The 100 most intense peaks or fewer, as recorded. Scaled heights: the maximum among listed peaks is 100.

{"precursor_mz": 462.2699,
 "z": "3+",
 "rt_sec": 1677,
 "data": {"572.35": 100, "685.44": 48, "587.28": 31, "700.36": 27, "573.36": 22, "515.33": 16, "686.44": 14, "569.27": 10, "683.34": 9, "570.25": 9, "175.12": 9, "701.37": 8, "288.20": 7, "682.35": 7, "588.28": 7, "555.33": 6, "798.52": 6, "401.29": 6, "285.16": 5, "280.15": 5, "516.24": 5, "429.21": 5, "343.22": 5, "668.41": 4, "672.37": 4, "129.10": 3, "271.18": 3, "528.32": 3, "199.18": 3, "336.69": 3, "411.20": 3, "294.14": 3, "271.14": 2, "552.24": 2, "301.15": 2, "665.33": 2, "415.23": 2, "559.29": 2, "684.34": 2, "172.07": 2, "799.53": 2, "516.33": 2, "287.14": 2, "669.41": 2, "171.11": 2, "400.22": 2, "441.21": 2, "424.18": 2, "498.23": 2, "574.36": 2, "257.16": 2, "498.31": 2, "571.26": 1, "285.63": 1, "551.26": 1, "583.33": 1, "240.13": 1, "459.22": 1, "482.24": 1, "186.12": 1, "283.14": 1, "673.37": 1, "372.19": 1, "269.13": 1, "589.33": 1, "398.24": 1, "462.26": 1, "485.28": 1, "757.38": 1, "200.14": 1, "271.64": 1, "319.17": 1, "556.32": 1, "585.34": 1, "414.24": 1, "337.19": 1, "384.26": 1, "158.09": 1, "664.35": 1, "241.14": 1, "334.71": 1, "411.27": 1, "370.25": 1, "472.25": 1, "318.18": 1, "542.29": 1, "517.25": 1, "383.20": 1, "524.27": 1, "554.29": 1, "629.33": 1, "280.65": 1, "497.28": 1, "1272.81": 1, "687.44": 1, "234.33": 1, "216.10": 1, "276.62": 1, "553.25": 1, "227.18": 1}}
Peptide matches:
  DGKQSAIIGNILR: almost certain
Modified residues: none
Chemical formula: C59H105N19O19
Intensity explained: 87%
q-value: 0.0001
Observed mass: 1383.788 Da
Assignments:
mz,ion
572.35,y5
685.44,y6
587.28,b6
700.36,b7
573.36,y5 13C
515.33,y4
686.44,y6 13C
569.27,b6-H2O
683.34,b7-NH3
570.25,b6-NH3
175.12,y1
701.37,b7 13C
288.20,y2
682.35,b7-H2O
588.28,b6 13C
555.33,y5-NH3
798.52,y7
401.29,y3
285.16,int(IGN)
516.24,b5
429.21,b4
343.22,y6²⁺
668.41,y6-NH3
672.37,a7
271.18,y2-NH3
199.18,int(II-CO)
411.20,b4-H2O
294.14,b6²⁺
301.15,b3
415.23,int(KQSA)
559.29,a6
684.34,b7-NH3 13C
172.07,int(GN)
516.33,y4 13C
287.14,int(QSA)
669.41,y6-NH3 13C
171.11,int(IG)
400.22,int(QSAI)
498.23,b5-H2O
574.36,y5 13C2
257.16,int(KQ)
498.31,y4-NH3
571.26,b6-NH3 13C
186.12,int(GK)
283.14,b3-H2O
673.37,a7 13C
269.13,int(QSA-H2O)
398.24,int(IIGN)
384.26,y3-NH3
158.09,y1-NH3
334.71,y6-NH3²⁺
517.25,b5 13C
687.44,y6 13C2
216.10,int(QS)
227.18,int(II)

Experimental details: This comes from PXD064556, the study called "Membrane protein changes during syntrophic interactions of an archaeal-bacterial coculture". Species listed for the study: Nitratidesulfovibrio vulgaris str. Hildenborough and Methanococcus maripaludis S2. Conditions of this sample: treatment: monoculture; material: whole cells; medium: CCMA medium, anaerobic, 37 °C; time: stationary phase. Protease: trypsin. Acquisition details: instrument Orbitrap Exploris 480, fragmentation HCD.